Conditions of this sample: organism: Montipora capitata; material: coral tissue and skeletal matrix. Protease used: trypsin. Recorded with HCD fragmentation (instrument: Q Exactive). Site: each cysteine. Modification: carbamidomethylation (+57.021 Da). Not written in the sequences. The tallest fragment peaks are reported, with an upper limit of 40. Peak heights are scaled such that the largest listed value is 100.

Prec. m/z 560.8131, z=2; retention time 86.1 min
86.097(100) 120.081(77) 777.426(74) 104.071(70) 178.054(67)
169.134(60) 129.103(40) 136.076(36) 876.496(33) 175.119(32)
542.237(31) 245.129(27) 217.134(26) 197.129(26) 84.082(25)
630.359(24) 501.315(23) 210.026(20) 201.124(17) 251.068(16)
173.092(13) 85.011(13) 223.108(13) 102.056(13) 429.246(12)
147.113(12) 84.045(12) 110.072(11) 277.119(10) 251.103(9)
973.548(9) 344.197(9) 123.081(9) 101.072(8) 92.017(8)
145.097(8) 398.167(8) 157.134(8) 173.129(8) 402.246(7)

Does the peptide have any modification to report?
No modification to report.

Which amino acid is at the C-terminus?
It is arginine (R).

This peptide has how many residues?
The peptide has 9 residues.

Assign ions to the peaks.
175.119: y1+; 402.246: y3+; 501.315: y4+; 630.359: y5+; 777.426: y6+; 876.496: y7+; 973.548: y8+; 245.129: b2+; 344.197: b3+; 217.134: a2+; 169.134: PV-CO internal; 197.129: PV internal; 277.119: FE internal; 84.045: E-H2O immonium; 86.097: L/I immonium; 102.056: E immonium; 120.081: F immonium

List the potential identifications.
- FPVFEVINR, probability 99%